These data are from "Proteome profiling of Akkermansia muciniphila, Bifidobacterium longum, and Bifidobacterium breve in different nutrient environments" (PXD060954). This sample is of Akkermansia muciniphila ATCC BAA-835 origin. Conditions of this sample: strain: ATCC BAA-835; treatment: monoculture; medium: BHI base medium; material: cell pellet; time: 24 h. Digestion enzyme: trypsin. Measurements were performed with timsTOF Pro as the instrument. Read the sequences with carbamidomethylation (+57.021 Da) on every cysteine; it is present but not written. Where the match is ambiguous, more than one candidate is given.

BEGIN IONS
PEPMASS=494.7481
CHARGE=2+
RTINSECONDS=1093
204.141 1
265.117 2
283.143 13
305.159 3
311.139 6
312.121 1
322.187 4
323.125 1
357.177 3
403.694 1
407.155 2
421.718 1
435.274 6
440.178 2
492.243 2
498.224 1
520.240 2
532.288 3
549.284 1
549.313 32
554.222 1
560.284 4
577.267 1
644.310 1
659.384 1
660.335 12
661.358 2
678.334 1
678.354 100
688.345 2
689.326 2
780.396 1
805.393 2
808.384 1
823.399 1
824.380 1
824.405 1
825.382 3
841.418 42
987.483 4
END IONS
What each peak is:
322.187 → y2 +FR
435.274 → y3 +L
549.313 → y4 +N
678.354 → y5 +E
841.418 → y6 +Y
311.139 → b2 +FY
440.178 → b3 +E
554.222 → b4 +N
305.159 → y2-NH3
532.288 → y4-NH3
283.143 → a2
357.177 → internal ENL
407.155 → internal YEN
520.240 → internal YENL
Leading candidate: FYENLFR
Est. probability: 99%
PTMs: none
Formula: C48H65N11O12
Matched intensity: 81%
Cleavages seen: 5 of 6
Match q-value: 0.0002
Protein: Outer membrane autotransporter barrel domain protein (Amuc_0687, B2UPY9)
Position in protein: 693-699
Specificity: one end was not made by the enzyme
Order taken from the database: F6-R7